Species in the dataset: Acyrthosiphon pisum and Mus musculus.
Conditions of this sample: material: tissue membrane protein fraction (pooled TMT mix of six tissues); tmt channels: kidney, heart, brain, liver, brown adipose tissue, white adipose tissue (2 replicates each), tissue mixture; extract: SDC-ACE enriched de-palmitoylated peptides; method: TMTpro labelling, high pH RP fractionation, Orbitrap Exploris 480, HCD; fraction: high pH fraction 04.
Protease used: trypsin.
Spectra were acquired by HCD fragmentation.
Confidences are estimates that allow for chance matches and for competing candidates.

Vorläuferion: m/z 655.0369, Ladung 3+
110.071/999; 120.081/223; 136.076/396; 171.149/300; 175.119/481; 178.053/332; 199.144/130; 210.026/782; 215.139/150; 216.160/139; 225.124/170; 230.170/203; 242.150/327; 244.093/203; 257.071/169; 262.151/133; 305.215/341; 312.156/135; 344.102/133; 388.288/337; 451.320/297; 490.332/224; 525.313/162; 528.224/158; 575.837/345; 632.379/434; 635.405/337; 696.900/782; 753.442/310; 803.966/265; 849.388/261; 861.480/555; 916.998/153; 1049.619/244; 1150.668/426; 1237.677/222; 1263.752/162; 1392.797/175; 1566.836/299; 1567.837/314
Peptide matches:
  IQDTIEITGTFK(+304.21)HR [99%]
Modifications: a TMTpro tag on K12
Calculated monoisotopic mass: 1962.0859 Da
Explained intensity: 57%
Bond coverage: 8 of 13
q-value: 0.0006
From protein: Long-chain fatty acid transport protein 2 (Slc27a2, O35488)
Residues: 561-574
Measured neutral mass: 1962.089 Da
Stretches of unproven order: I1-Q2, G9-H13
Peak labels: 110.071 [imm(H)] | 120.081 [imm(F)] | 175.119 [y_1] | 215.139 [int TI] | 225.124 [b_2-NH3] | 242.150 [b_2] | 244.093 [int QD] | 305.215 [whole tag] | 525.313 [y_6²⁺] | 575.837 [y_7²⁺] | 632.379 [y_8²⁺] | 696.900 [y_9²⁺] | 753.442 [y_10²⁺] | 803.966 [y_11²⁺] | 861.480 [y_12²⁺] | 916.998 [y_13-NH3²⁺] | 1049.619 [y_6] | 1150.668 [y_7] | 1263.752 [y_8] | 1392.797 [y_9]